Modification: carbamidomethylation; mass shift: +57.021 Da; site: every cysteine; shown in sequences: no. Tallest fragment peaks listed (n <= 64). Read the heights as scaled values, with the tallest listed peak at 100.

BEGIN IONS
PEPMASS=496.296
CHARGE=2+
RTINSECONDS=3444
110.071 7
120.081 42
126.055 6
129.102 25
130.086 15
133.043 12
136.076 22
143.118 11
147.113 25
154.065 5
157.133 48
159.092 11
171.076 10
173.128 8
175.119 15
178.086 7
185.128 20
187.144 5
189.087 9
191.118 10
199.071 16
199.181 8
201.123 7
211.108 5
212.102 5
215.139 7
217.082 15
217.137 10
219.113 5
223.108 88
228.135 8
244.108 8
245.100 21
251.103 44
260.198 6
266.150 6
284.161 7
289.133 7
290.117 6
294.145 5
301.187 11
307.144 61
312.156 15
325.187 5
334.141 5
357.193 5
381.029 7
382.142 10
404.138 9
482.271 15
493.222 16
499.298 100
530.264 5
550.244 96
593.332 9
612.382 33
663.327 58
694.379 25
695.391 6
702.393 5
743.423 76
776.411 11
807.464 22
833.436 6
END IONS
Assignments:
y1 +K	147.113
b2 +FA	219.113
b3 +D	334.141
y1-H2O	129.102
y1-NH3	130.086
y4-NH3++	215.139
a2	191.118
imm(F)	120.081
Possible identities: {"FADIVVVTK": 0.90}
Modifications: none
Formula: C47H78N10O13
Calculated mass: 990.5750 Da
Share of listed intensity explained: 11%
Bonds covered: 3 of 8
Neutral mass: 990.577 Da
Apparently also in the isolation window: ESILGWCK, charge 2, m/z 496.75; its peaks: b2 217.082, y2 307.144, y3 493.222, y4 550.244, y5 663.327, y6 776.411

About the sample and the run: Digestion: trypsin. MS instrument: Orbitrap Exploris 480 | fragmentation: HCD.